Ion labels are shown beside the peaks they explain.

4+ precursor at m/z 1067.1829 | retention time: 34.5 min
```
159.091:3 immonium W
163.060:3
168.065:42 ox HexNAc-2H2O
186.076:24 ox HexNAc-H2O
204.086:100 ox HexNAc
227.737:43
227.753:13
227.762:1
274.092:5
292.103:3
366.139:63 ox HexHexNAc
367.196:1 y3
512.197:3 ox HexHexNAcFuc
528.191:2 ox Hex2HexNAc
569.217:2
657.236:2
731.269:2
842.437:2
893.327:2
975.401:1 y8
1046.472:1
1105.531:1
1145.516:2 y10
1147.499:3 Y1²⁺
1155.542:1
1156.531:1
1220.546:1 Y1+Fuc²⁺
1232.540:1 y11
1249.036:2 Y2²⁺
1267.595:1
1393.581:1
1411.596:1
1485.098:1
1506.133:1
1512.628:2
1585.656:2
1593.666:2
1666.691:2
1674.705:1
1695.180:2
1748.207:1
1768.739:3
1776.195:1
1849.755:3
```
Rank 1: LDWLGNC[Carbamidomethyl]SGLNDESYGYK carrying about 2175 Da of N-glycan of unsettled composition
Estimated probability: 0.90
Lower-ranked matches: none

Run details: Enzymatic digestion was performed using trypsin. The spectra were recorded with HCD fragmentation.